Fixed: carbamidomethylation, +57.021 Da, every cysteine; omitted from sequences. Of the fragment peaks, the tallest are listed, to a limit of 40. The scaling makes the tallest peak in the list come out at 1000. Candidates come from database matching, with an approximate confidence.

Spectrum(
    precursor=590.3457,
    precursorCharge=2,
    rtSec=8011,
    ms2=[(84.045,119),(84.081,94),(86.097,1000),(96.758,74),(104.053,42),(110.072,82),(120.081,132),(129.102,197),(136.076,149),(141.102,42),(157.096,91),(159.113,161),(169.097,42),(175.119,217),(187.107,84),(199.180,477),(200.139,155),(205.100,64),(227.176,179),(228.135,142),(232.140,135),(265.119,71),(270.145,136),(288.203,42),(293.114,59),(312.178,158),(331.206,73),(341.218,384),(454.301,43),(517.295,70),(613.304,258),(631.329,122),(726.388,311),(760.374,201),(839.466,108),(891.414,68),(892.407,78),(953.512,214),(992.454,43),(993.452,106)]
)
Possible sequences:
#1 IINLLTAEHR | 99%
Chemical formula: C52H90N16O15 | Theoretical neutral mass: 1178.6772 Da | Source protein: glutathione transferase (TRIADDRAFT_38086, B3S535) | Order not fixed by the main ion series: T6-E8
Fragment assignments:
m/z 86.097: Imm-L/I
m/z 199.180: a2
m/z 341.218: b3
m/z 726.388: y6
m/z 613.304: y5
m/z 175.119: y1
m/z 953.512: y8
m/z 227.176: b2
m/z 312.178: y2
m/z 200.139: int. IN-28
m/z 228.135: int. IN
m/z 84.045: Imm-E-18
m/z 839.466: y7
m/z 110.072: Imm-H
m/z 454.301: b4
Probably mixed in: VSTMENWVGR (2+, m/z 589.78): b2 187.107, y2 232.140, y3 331.206, y5 631.329, y6 760.374, y7 891.414, y8 992.454

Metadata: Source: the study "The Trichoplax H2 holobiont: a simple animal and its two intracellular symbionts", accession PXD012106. The biological material was derived from Trichoplax sp. H2. Sample details: material: whole animals. Proteins were cut into peptides with trypsin. Tandem mass spectra were obtained on Q Exactive by means of HCD fragmentation.